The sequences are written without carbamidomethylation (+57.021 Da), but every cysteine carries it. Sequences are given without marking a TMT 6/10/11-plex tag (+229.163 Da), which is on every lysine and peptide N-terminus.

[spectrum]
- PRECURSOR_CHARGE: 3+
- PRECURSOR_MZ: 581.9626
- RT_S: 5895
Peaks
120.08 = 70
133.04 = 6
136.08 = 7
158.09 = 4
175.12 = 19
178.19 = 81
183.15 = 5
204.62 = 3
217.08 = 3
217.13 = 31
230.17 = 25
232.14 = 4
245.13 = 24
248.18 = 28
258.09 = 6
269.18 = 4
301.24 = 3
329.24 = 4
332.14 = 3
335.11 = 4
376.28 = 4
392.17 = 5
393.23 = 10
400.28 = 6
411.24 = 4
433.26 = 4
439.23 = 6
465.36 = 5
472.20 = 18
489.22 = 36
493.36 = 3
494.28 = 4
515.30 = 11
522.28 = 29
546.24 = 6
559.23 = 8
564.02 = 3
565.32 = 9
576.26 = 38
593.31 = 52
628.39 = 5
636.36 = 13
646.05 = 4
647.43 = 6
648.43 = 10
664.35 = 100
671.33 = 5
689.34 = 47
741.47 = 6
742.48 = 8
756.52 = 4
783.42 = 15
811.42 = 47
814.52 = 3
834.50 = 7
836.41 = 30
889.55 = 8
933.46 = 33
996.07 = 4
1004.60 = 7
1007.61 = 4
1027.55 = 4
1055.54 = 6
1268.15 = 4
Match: YEAAFPFLSPCGR (firm)
Cleavages seen: 12 of 12 | Source protein: UPF0598 protein C8orf82 (C8orf82, Q6P1X6) | Protein positions: 88-100 | Precursor neutral mass: 1742.866 Da | Residues whose order the peaks leave open: none
Peak assignments: imm. F 120.08, imm. C(cam) 133.04, imm. Y 136.08, y1-17 158.09, y1 175.12, FP-28 internal 217.13, cleaved tag 230.17, y2 232.14, FP internal 245.13, PC internal 258.09, y3 392.17, b1 393.23, y4-17 472.20, y4 489.22, a2 494.28, b2 522.28, y5-17 559.23, a3 565.32, y5 576.26, b3 593.31, a4 636.36, b4 664.35, y6-18 671.33, y6 689.34, a5 783.42, b5 811.42, y7 836.41, y8 933.46, a7 1027.55, b7 1055.54

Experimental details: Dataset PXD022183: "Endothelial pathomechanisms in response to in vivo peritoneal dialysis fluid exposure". Sample: Homo sapiens. Digested with trypsin. The instrument was Q Exactive, and the fragmentation method was HCD.